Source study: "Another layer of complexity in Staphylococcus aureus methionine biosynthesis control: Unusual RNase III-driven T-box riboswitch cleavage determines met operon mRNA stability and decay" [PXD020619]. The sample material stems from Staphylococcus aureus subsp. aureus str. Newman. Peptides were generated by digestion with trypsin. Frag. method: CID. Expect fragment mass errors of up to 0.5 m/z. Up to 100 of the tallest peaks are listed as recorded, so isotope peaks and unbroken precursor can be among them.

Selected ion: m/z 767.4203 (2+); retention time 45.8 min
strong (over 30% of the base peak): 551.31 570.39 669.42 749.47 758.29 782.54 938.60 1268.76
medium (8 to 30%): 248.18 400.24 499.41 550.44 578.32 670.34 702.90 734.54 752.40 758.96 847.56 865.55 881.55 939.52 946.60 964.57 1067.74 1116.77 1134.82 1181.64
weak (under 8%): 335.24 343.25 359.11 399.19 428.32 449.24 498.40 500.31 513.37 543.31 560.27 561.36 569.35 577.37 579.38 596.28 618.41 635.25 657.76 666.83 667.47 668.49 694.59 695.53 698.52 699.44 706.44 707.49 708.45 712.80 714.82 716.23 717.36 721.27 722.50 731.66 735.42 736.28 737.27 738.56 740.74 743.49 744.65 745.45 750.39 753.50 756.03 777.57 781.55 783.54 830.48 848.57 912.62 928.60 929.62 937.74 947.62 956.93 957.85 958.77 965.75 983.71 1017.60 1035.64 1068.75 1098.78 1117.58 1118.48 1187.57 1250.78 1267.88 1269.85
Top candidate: EK[Label:13C(6)15N(2)]SNEGVIVAVGTGR[Label:13C(6)15N(4)]
Posterior probability: 99%
PTMs: a heavy SILAC label on K2 and a heavy SILAC label on R15
Mass error: -1.1 ppm
Intensity explained: 65%
Backbone bonds with an ion: 12 of 14
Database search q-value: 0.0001
Source protein: Co-chaperonin GroES (groES, A6QIM8)
Species: Staphylococcus aureus
Precursor neutral mass: 1532.826 Da
Matched peaks:
  248.18 b2-H2O
  343.25 y3
  400.24 y4
  449.24 b4-H2O
  499.41 y5
  500.31 y5 iso1
  570.39 y6
  578.32 b5-H2O
  596.28 b5
  669.42 y7
  670.34 y7 iso1
  702.90 y14 2+
  734.54 b7-H2O
  752.40 b7
  753.50 b7 iso1
  758.29 precursor-H2O 2+
  782.54 y8
  783.54 y8 iso1
  847.56 b8-H2O
  865.55 b8
  881.55 y9
  938.60 y10
  939.52 y10 iso1
  946.60 b9-H2O
  964.57 b9
  965.75 b9 iso1
  1017.60 b10-H2O
  1035.64 b10
  1067.74 y11
  1068.75 y11 iso1
  1116.77 b11-H2O
  1134.82 b11
  1181.64 y12
  1250.78 y13-H2O
  1268.76 y13
  1269.85 y13 iso1